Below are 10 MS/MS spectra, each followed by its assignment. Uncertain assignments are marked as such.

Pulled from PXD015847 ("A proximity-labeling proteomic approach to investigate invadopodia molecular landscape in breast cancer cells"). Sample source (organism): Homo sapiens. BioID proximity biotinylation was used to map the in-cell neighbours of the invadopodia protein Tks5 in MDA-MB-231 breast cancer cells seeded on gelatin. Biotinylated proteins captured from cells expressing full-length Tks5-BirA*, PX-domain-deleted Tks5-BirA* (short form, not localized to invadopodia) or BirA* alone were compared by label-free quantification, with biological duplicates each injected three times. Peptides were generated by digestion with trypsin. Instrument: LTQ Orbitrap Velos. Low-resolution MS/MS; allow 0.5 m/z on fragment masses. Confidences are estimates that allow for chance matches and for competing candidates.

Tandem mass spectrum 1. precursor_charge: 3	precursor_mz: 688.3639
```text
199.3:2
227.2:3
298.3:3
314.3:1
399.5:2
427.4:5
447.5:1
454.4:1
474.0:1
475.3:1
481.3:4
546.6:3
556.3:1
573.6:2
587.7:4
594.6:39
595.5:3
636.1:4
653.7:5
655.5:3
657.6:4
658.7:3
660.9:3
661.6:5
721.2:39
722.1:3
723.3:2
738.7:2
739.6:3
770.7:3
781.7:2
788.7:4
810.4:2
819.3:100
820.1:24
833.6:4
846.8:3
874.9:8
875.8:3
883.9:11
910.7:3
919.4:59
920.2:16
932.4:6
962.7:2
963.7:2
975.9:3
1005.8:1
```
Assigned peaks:
y10++: 587.7
y13++ +PGI: 721.2
y15++ +PV: 819.3
y16++ +E: 883.9
y17++ +A: 919.4
b2 +LL: 227.2
b3 +A: 298.3
b4 +E: 427.4
a2: 199.3
Proposed sequence: LLAEPVPGIKAE[+57.0215]PDESNAR - 0.30; or LLAEPVPGIK[+57.0215]AEPDESNAR - 0.15; or LLAEPVPGIKAEPDE[+57.0215]SNAR - 0.15; or LLAEPVPGIKAEPD[+57.0215]ESNAR - 0.10; or other - 0.30
Same sequence; the site is what is uncertain.

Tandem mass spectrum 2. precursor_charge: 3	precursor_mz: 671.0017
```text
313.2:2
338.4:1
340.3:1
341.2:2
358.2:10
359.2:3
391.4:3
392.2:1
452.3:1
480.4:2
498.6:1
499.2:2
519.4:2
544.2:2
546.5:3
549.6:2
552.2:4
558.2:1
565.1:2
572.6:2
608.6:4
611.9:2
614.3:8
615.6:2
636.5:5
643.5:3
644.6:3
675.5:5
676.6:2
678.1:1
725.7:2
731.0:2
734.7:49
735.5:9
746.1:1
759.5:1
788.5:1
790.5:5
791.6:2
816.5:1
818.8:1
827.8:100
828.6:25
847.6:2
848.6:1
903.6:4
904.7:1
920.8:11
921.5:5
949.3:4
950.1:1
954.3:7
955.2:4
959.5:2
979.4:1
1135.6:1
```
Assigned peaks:
y3 +PFK: 391.4
y6 +GVK: 675.5
y7 +D: 790.5
y8 +L: 903.6
y12++: 734.7
y13++ +W: 827.8
y14++ +W: 920.8
b3 +NGW: 358.2
b3-NH3: 341.2
b3 M+1: 359.2
y6 M+1: 676.6
y7 M+1: 791.6
y8 M+1: 904.7
Proposed sequence: NGWWYC[+57.0215]QILDGVKPFK - 0.99
Molecular formula: C96H135N23O23S | Share of listed intensity explained: 60% | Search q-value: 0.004

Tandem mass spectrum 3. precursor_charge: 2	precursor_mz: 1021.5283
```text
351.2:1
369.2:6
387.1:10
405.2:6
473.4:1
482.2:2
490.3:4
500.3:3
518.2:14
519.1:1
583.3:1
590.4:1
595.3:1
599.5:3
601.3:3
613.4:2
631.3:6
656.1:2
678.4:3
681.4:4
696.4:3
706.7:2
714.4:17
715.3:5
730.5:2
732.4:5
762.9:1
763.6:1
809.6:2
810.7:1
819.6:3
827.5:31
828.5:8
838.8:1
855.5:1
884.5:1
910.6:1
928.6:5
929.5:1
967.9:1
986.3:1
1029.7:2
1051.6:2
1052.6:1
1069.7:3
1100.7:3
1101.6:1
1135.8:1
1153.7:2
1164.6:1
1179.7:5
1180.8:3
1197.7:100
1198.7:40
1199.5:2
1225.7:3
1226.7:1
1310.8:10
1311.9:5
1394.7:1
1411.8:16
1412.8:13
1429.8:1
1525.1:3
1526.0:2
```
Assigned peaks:
y4: 473.4
y6 +PC[+57.0215]: 730.5
y7 +P: 827.5
y8 +T: 928.6
y9 +T: 1029.7
y10 +A: 1100.7
y11 +P: 1197.7
y11++: 599.5
y12 +L: 1310.8
y13 +T: 1411.8
y13++: 706.7
y15++ +LI: 819.6
b4: 405.2
b5 +L: 518.2
b6 +I: 631.3
b7 +T: 732.4
y7-H2O: 809.6
y11-H2O: 1179.7
b4-H2O: 387.1
b5-H2O: 500.3
b7-H2O: 714.4
a5: 490.3
b5 M+1: 519.1
y7-H2O M+1: 810.7
y7 M+1: 828.5
y8 M+1: 929.5
y10 M+1: 1101.6
y11-H2O M+1: 1180.8
y11 M+1: 1198.7
y12 M+1: 1311.9
y13 M+1: 1412.8
Proposed sequence: [+27.9949]-SSSDLITLPATTPPC[+57.0215]PTKK - 0.70; or SSS[+27.9949]DLITLPATTPPC[+57.0215]PTKK - 0.05; or S[+27.9949]SSDLITLPATTPPC[+57.0215]PTKK - 0.05; or SS[+27.9949]SDLITLPATTPPC[+57.0215]PTKK - 0.05
Same sequence; the site is what is uncertain.

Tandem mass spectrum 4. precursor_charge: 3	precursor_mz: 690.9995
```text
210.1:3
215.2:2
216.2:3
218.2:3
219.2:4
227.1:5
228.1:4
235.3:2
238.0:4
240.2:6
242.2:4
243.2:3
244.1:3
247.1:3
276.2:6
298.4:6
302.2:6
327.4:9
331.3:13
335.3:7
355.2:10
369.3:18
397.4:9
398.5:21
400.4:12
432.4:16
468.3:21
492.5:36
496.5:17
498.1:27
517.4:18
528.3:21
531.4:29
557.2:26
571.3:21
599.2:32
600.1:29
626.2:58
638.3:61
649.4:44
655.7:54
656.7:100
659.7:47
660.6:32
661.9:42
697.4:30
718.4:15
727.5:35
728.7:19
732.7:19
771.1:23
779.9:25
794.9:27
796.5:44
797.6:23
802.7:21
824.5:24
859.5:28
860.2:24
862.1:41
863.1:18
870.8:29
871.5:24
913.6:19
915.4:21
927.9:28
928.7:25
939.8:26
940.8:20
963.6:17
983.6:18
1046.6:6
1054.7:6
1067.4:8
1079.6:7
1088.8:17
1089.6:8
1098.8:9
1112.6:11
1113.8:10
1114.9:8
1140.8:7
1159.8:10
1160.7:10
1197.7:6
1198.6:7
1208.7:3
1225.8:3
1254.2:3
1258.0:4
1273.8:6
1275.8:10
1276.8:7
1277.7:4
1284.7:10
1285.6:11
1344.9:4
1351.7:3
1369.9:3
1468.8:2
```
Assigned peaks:
y2 +AK: 218.2
y3 +L: 331.3
y5 +SI: 531.4
y6 +Q: 659.7
y7 +H: 796.5
y9 +EY: 1088.8
y10 +A: 1159.8
y11 +N: 1273.8
y12 +A: 1344.9
y14++ +MQ: 802.7
b2 +[+57.0215]-HC[+57.0215]: 355.2
b3 +I: 468.3
b4 +M: 599.2
b5 +Q: 727.5
b8 +ANA: 983.6
b8++: 492.5
b9 +E: 1112.6
b9++: 557.2
b10 +Y: 1275.8
b10++: 638.3
b12++ +HQ: 771.1
b14++ +SI: 870.8
b15++ +L: 927.9
b14-H2O++: 862.1
a4 or y10-H2O++: 571.3
b5 M+1: 728.7
y7 M+1: 797.6
b10 M+1: 1276.8
Proposed sequence: [+57.0215]-HC[+57.0215]IMQANAEYHQSILAK - 0.40; or H[+57.0215]C[+57.0215]IMQANAEYHQSILAK - 0.35; or other - 0.25
Same sequence; the site is what is uncertain.

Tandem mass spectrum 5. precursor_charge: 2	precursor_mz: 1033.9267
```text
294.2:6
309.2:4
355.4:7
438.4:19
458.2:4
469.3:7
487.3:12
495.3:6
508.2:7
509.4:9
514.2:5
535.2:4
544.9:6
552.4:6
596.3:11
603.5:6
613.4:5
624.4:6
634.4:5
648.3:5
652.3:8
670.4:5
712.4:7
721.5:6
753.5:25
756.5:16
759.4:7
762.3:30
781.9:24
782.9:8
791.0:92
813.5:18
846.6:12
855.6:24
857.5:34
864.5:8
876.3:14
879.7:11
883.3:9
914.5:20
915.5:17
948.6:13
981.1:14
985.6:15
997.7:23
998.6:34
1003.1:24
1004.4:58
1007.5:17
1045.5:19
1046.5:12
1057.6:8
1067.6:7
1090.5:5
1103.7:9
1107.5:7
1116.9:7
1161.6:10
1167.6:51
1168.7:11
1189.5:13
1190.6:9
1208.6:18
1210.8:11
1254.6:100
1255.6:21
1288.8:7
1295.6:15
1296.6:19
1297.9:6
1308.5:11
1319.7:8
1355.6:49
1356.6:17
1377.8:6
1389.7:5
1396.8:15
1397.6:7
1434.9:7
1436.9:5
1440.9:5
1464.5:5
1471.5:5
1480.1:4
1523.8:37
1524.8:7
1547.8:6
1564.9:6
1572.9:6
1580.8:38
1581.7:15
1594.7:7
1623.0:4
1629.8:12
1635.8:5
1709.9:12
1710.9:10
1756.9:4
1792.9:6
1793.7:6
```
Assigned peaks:
y3 +YQK: 438.4
y4 +A: 509.4
y5 +S: 596.3
y6 +C[+57.0215]: 756.5
y7 +T: 857.5
y8 +M[+15.9949]: 1004.4
y9 +Y: 1167.6
y10 +S: 1254.6
y11 +T: 1355.6
y13 +PA: 1523.8
y14 +G: 1580.8
y14++: 791.0
y15 +E: 1709.9
y15++: 855.6
y16++ +W: 948.6
b3 +[+42.0106]-EWE: 487.3
b6 +GPA: 712.4
b7 +T: 813.5
b12: 1471.5
b14 +SA: 1629.8
b15 +Y: 1792.9
y13-H2O++: 753.5
y14-H2O++: 781.9
y15-H2O++: 846.6
b3-H2O: 469.3
b9-H2O: 1045.5
a5: 613.4
b9-H2O M+1: 1046.5
y9 M+1: 1168.7
y10 M+1: 1255.6
y11 M+1: 1356.6
y13 M+1: 1524.8
y14 M+1: 1581.7
y15 M+1: 1710.9
b15 M+1: 1793.7
Proposed sequence: [+42.0106]-EWEGPATSYM[+15.9949]TC[+57.0215]SAYQK - 0.70; or other - 0.30

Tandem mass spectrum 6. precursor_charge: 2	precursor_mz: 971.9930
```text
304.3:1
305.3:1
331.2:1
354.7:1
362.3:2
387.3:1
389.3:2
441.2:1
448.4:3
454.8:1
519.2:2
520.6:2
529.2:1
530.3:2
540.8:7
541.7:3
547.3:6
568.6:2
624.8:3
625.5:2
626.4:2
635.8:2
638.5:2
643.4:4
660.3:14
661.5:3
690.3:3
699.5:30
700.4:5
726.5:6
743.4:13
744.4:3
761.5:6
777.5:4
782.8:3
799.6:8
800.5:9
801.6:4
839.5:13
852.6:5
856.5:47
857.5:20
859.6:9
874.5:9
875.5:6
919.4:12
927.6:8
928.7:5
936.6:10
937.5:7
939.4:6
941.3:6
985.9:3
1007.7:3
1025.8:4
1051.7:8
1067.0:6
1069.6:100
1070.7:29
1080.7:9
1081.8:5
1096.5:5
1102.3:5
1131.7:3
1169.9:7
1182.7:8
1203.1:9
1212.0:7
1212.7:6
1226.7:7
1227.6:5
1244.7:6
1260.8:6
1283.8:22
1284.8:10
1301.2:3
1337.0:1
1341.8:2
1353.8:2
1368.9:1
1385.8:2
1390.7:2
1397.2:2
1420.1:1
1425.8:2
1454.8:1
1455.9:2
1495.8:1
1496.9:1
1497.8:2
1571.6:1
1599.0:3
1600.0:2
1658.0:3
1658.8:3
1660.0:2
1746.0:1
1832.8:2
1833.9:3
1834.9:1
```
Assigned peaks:
y6: 699.5
y7 +T: 800.5
y10 +PAT: 1069.6
y11 +L: 1182.7
y12 +T: 1283.8
b5: 547.3
b6 +I: 660.3
b7 +T: 761.5
b8 +L: 874.5
b12: 1244.7
b13 +P: 1341.8
b15 +PC[+57.0215]: 1599.0
y10-H2O: 1051.7
b5-NH3: 530.3
b7-H2O: 743.4
b8-H2O: 856.5
b12-H2O: 1226.7
b6 M+1: 661.5
y6 M+1: 700.4
y7 M+1: 801.6
b8-H2O M+1: 857.5
b8 M+1: 875.5
y10 M+1: 1070.7
b12-H2O M+1: 1227.6
y12 M+1: 1284.8
b15 M+1: 1600.0
Proposed sequence: SSSD[+57.0215]LITLPATTPPC[+57.0215]PTK - 0.60; or [+57.0215]-SSSDLITLPATTPPC[+57.0215]PTK - 0.10; or other - 0.30
Same sequence; the site is what is uncertain.

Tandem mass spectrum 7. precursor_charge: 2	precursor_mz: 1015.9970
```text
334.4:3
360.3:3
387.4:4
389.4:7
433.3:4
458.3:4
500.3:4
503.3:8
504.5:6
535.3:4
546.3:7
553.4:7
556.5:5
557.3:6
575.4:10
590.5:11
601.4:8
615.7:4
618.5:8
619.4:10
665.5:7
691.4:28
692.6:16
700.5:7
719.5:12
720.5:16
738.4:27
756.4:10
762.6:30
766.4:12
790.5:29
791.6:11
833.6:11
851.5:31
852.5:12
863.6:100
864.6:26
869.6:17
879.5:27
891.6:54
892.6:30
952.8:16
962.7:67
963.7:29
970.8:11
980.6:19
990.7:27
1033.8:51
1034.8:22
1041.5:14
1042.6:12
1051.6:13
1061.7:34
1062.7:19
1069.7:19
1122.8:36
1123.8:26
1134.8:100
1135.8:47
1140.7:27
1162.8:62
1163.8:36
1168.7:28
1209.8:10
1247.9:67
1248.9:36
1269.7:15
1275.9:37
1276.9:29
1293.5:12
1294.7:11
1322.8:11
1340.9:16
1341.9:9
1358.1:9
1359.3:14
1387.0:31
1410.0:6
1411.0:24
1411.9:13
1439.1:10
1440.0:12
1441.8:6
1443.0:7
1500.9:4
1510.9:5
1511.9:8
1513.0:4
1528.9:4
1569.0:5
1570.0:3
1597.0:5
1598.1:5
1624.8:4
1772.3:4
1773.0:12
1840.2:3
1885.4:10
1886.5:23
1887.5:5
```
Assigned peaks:
y3 +EIK: 389.4
y4 +N: 503.3
y5 +S: 590.5
y6 +T: 691.4
y7 +A: 762.6
y8 +T[+27.9949]: 891.6
y9 +V: 990.7
y10 +A: 1061.7
y11 +T: 1162.8
y12 +I: 1275.9
y15 +GTY: 1597.0
b3 +GEF: 334.4
b7: 756.4
b8 +I: 869.6
b10 +TA: 1041.5
b11 +V: 1140.7
b12 +T[+27.9949]: 1269.7
b13 +A: 1340.9
b14 +T: 1441.8
b15 +S: 1528.9
b6-H2O: 575.4
b7-H2O: 738.4
b8-H2O: 851.5
b13-H2O: 1322.8
b15-H2O: 1510.9
b16-H2O: 1624.8
a15: 1500.9
y6 M+1: 692.6
b8-H2O M+1: 852.5
y8 M+1: 892.6
b10 M+1: 1042.6
y10 M+1: 1062.7
y11 M+1: 1163.8
y12 M+1: 1276.9
b13 M+1: 1341.9
y15 M+1: 1598.1
Proposed sequence: GEFTGTYITAVT[+27.9949]ATSNEIK - 0.50; or GEFTGTYIT[+27.9949]AVTATSNEIK - 0.35; or other - 0.15
Same sequence; the site is what is uncertain.

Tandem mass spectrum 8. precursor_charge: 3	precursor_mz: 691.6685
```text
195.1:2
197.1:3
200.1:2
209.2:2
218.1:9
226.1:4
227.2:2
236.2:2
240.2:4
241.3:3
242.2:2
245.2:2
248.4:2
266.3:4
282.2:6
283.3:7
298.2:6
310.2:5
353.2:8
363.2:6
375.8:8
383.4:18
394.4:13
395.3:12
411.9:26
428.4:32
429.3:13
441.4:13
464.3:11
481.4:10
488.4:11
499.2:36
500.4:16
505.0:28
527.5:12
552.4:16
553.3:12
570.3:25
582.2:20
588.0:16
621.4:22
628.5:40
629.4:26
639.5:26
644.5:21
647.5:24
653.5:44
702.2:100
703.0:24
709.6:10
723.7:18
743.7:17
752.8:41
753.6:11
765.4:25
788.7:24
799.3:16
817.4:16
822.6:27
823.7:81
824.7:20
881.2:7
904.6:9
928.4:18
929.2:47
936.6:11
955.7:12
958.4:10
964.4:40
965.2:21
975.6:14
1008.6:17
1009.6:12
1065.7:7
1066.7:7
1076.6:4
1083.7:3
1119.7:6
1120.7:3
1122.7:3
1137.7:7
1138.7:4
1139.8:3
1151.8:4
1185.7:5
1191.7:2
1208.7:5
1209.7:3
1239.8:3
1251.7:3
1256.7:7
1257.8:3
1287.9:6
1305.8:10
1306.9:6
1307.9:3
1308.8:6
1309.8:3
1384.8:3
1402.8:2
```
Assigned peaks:
y2 +AK: 218.1
y4 +PI: 428.4
y5 +A: 499.2
y6 +E: 628.5
y7 +H: 765.4
y7++: 383.4
y8 +G: 822.6
y8++: 411.9
y10 +GE: 1008.6
y10++: 505.0
y11 +E: 1137.7
y12 +A: 1208.7
y13 +P: 1305.8
y13++: 653.5
y14 +P: 1402.8
y14++: 702.2
y15++ +T: 752.8
y17++ +KE: 881.2
y17+++: 588.0
y19++ +GD[-18.0106]: 958.4
b5: 441.4
b6 +E: 570.3
b10: 936.6
b11 +E: 1065.7
b12 +G: 1122.7
b13 +E: 1251.7
b14 +G: 1308.8
b15++ +H: 723.7
b17++ +EA: 823.7
b19++ +PI: 928.4
b20++ +A: 964.4
y2-H2O: 200.1
y5-H2O: 481.4
y13-H2O++: 644.5
y15-H2O++: 743.7
b6-H2O: 552.4
y5 M+1: 500.4
y10 M+1: 1009.6
y11 M+1: 1138.7
y12 M+1: 1209.7
y13 M+1: 1306.9
b14 M+1: 1309.8
Proposed sequence: ASGD[-18.0106]KETPPAEGEGHEAPIAK - 0.70; or ASGDKE[-18.0106]TPPAEGEGHEAPIAK - 0.10; or AS[-18.0106]GDKETPPAEGEGHEAPIAK - 0.10; or other - 0.10
Same sequence; the site is what is uncertain.

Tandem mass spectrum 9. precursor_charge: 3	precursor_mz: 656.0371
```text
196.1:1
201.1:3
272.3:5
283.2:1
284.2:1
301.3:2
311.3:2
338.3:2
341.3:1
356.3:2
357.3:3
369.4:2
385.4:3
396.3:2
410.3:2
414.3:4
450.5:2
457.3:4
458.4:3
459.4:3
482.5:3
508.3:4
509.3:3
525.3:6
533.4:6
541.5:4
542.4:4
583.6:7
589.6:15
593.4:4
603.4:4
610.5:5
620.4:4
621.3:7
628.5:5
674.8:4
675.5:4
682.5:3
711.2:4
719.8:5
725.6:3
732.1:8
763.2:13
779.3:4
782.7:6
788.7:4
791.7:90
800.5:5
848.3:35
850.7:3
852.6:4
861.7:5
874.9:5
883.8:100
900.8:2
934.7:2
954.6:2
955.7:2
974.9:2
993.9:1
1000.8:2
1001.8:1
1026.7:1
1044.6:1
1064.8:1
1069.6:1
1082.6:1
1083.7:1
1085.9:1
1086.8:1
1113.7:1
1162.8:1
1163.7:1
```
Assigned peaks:
y7: 800.5
y14++: 763.2
y15++ +G: 791.7
y16++ +I: 848.3
y17++ +A: 883.8
y17+++: 589.6
b2 +SI: 201.1
b3 +A: 272.3
b4 +I: 385.4
Proposed sequence: SIAIGSQPVLTVGTTH[+57.0215]ISK - 0.70; or other - 0.30

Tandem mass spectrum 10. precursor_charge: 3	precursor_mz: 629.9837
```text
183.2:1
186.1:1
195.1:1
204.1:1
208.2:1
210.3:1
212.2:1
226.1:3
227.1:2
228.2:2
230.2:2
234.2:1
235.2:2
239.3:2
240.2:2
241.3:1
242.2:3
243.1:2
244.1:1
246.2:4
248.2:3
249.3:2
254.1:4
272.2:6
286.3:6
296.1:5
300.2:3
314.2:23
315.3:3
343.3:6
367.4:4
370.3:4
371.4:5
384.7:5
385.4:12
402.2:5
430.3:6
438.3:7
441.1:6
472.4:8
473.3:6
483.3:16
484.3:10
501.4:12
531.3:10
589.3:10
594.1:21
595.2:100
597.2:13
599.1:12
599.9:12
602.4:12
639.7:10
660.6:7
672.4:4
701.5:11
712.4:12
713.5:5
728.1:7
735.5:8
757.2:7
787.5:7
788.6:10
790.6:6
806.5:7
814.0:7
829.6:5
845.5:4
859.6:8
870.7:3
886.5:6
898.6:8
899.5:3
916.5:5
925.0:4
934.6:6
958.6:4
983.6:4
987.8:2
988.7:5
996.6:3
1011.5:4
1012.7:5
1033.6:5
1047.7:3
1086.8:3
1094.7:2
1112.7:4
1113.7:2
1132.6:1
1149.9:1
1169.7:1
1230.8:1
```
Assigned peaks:
y8++: 531.3
y11++ +NPE: 701.5
y12++ +D[+57.0215]: 787.5
y14+++ +TN: 597.2
Proposed sequence: VTND[+57.0215]NPEC[+57.0215]RLVKETR - 0.10; or VTNDNPE[+57.0215]C[+57.0215]RLVKETR - 0.10; or VTNDNPEC[+57.0215]RLVKE[+57.0215]TR - 0.05; or other - 0.75
Same sequence; the site is what is uncertain.